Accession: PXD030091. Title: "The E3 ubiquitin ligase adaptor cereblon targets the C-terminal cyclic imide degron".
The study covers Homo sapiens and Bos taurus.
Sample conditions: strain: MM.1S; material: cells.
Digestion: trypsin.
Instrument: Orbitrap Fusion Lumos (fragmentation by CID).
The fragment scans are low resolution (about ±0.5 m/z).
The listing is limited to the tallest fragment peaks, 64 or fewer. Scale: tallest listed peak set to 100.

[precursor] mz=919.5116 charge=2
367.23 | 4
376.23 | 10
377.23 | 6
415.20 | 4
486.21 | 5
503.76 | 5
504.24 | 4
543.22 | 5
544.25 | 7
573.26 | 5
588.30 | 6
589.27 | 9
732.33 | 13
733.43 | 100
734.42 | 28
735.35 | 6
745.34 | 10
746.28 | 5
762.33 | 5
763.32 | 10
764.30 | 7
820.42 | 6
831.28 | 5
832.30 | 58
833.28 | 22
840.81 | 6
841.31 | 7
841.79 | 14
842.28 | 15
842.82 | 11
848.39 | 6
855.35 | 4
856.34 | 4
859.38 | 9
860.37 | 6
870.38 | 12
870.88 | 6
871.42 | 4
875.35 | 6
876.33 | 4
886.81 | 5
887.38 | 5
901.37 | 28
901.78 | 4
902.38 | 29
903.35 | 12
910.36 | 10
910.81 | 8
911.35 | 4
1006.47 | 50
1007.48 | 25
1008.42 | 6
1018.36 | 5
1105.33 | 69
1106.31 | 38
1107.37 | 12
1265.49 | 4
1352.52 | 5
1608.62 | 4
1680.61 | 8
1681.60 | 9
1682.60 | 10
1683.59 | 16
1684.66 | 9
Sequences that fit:
  [TMT6plex]-GGAASGSDSADK[TMT6plex]K[TMT6plex] 99%
Elemental formula: C68[13C]12H135N18[15N]3O27 | Precursor mass error: -3.4 ppm | Source protein: Peptidyl-prolyl cis-trans isomerase NIMA-interacting 4 (PIN4, Q9Y237) | Protein positions: 15-27 | Measured neutral mass: 1837.009 Da
Matched peaks:
733.43: y2
1105.33: b11
832.30: b8
1006.47: y5
1106.31: b11 13C
734.42: y2 13C
901.37: b9-H2O
1007.48: y5 13C
833.28: b8 13C
732.33: b12 2+
910.36: precursor-H2O 2+
376.23: y1
848.39: y3
1352.52: y9
486.21: b4
573.26: b5
415.20: b3
1265.49: y8